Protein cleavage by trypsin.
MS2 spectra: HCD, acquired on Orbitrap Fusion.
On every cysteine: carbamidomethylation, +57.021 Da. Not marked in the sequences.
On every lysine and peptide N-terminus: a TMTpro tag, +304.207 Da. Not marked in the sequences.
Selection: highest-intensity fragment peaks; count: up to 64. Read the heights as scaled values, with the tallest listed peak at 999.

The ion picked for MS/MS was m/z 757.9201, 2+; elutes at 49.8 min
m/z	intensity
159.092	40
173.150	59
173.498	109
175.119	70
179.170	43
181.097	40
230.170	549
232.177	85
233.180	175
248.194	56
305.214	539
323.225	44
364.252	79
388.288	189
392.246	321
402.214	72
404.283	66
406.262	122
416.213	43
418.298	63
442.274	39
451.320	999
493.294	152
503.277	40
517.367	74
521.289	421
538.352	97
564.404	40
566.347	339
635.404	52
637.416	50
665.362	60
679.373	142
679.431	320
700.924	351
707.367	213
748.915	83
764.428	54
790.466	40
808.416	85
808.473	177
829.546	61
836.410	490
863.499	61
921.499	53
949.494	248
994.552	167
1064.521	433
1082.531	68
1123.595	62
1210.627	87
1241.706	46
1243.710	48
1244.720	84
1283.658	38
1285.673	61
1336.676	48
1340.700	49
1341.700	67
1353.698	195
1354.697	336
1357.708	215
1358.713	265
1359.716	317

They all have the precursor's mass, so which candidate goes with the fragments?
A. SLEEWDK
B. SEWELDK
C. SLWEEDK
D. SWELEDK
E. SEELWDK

B, that is, SEWELDK. Matched b and y ions stand at 6 for A, 12 for B, 6 for C, 8 for D and 8 for E.

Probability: 0.99
Peak labels:
451.32	y1
566.35	y2
679.43	y3
808.47	y4
994.55	y5
1123.60	y6
392.25	b1
521.29	b2
707.37	b3
836.41	b4
949.49	b5
1064.52	b6
790.47	y4-H2O
503.28	b2-H2O
364.25	a1
493.29	a2
679.37	a3
808.42	a4
921.50	a5
748.92	precursor-H2O²⁺
159.09	imm(W)
305.21	tag ion